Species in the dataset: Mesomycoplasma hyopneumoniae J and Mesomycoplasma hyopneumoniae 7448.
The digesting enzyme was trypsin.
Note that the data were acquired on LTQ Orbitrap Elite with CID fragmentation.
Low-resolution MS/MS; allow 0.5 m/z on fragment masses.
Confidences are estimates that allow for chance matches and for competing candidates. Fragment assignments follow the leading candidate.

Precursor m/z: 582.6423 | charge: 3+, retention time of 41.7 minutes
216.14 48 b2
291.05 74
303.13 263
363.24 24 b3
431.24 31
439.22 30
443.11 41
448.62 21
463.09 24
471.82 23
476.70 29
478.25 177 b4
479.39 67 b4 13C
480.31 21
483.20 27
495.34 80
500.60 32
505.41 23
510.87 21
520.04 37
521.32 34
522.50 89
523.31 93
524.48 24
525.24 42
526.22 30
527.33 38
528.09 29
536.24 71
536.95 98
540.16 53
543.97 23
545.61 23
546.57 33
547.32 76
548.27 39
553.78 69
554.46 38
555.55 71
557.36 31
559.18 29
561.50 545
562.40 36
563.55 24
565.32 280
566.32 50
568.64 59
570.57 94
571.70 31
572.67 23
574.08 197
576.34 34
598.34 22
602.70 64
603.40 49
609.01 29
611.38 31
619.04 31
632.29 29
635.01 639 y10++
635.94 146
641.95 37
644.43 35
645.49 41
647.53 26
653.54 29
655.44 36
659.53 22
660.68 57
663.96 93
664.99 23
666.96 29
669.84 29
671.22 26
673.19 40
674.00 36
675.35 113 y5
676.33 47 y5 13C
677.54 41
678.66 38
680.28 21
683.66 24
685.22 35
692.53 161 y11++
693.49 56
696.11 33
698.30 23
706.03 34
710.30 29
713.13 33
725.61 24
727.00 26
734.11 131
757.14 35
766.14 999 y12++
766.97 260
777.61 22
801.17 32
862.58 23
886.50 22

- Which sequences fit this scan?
  SKFDIRNPLSFFM(+15.99)K
P(correct): 0.99

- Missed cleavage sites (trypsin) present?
  Yes: after K2 and R6 (2 in all).

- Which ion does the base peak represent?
  m/z 766.14 is assigned as y12++, that is, the last 12 residues (FDIRNPLSFFMK), charge 2+.

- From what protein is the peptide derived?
  DNA-directed RNA polymerase subunit beta' (rpoC, Q4A970, Mesomycoplasma hyopneumoniae), residues 1396 to 1409.

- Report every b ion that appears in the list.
  b2, b3 and b4.